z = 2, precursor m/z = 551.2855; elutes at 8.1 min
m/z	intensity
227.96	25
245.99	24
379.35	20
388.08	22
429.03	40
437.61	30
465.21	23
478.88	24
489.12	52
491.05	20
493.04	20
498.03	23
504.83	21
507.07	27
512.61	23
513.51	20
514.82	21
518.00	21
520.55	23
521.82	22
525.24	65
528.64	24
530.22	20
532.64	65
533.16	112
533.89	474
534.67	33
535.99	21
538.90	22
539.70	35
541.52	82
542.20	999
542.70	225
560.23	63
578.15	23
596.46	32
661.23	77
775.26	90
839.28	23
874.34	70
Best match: QVVNTANEAR (confidence 0.99)
Formula: C44H76N16O17 | Calculated mass: 1100.5574 Da | Precursor error: -0.9 ppm | Intensity explained: 17% | Cleavages seen: 6 of 9 | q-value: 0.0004 | Species: Homo sapiens | Neutral mass: 1100.556 Da | Specificity: one end was not made by the enzyme | Order not shown by the fragments: Q1-V2, N7-E8, A9-R10
Identified fragments: 245.99 [y2] | 489.12 [y4] | 560.23 [y5] | 661.23 [y6] | 775.26 [y7] | 388.08 [y7(2+)] | 874.34 [y8] | 437.61 [y8(2+)] | 525.24 [b5-NH3] | 839.28 [b8-NH3]

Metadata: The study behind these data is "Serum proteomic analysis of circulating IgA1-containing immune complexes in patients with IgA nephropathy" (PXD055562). The sample material stems from Homo sapiens. Proteolysis: trypsin. Instrument used: LTQ Orbitrap Velos. Fragments were measured at unit resolution, so match them within 0.5 m/z.